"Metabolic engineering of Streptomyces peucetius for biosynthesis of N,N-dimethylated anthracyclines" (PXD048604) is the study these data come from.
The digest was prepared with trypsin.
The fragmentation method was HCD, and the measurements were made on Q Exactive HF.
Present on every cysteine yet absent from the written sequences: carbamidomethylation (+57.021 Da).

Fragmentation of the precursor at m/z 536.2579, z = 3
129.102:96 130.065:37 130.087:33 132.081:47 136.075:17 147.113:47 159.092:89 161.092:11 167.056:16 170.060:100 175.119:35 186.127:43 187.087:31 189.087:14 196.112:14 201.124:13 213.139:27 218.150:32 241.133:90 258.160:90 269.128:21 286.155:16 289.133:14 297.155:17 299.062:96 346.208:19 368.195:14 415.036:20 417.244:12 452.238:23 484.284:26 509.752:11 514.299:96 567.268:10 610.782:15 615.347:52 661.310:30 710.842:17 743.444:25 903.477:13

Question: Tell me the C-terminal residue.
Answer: Residue: lysine (K).

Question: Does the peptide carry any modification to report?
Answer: The answer is no.

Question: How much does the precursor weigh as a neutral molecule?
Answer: 1605.752 Da = 3 × (m/z − 1.00728).

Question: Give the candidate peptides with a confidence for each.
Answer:
1. WVTSDDCKTPAGAAK | secure

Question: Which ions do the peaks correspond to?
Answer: 147.113 -> y1, 218.150 -> y2, 346.208 -> y4, 417.244 -> y5, 514.299 -> y6, 615.347 -> y7, 743.444 -> y8, 903.477 -> y9, 452.238 -> y9++, 509.752 -> y10++, 567.268 -> y11++, 610.782 -> y12++, 661.310 -> y13++, 710.842 -> y14++, 286.155 -> b2, 129.102 -> y1-H2O, 130.087 -> y1-NH3, 201.124 -> y2-NH3, 258.160 -> a2, 161.092 -> internal TS-CO, 189.087 -> internal TS, 289.133 -> internal CK, 297.155 -> internal PAGA, 368.195 -> internal PAGAA, 159.092 -> imm. W

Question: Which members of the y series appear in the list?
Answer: y1, y2, y4, y5, y6, y7, y8, y9, y10, y11, y12, y13 and y14.

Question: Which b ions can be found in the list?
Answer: b2.

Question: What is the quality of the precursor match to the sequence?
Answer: Theory gives m/z 536.2558; the error is then +3.8 ppm.

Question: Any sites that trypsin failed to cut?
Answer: 1 left uncut: after K8.